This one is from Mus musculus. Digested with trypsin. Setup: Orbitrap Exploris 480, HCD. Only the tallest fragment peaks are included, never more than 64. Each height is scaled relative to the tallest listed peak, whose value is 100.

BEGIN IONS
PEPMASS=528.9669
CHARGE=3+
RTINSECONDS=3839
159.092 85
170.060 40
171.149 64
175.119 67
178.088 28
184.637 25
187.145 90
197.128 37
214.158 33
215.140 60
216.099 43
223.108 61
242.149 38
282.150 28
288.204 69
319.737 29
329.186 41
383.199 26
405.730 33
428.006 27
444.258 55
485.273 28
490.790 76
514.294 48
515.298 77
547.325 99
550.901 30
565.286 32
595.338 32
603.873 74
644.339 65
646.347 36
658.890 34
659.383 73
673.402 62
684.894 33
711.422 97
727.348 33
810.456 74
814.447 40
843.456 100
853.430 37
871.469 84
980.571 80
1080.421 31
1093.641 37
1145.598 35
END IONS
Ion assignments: 673.402 = y5 | 810.456 = y6 +H | 405.730 = y6 2+ | 980.571 = y8 +GL | 490.790 = y8 2+ | 1093.641 = y9 +L | 547.325 = y9 2+ | 603.873 = y10 2+ +L | 711.422 = y12 2+ +SQ | 658.890 = y11-H2O 2+ | 659.383 = y11-NH3 2+ | 644.339 = b6-H2O | 223.108 = a2 | 329.186 = SQL internal
Candidates:
* YSQLLGLHEQLRK, 99%
Chemical formula: C71H117N21O20 | Precursor error: +0.3 ppm | Explained intensity: 37% | Cleavages seen: 6 of 12 | Species: Mus musculus | Neutral mass: 1583.879 Da
Looks chimeric with: WGGLEAPATR (2+), giving 175.119 = y1 | 444.258 = y4 | 515.298 = y5 | 814.447 = y8 | 871.469 = y9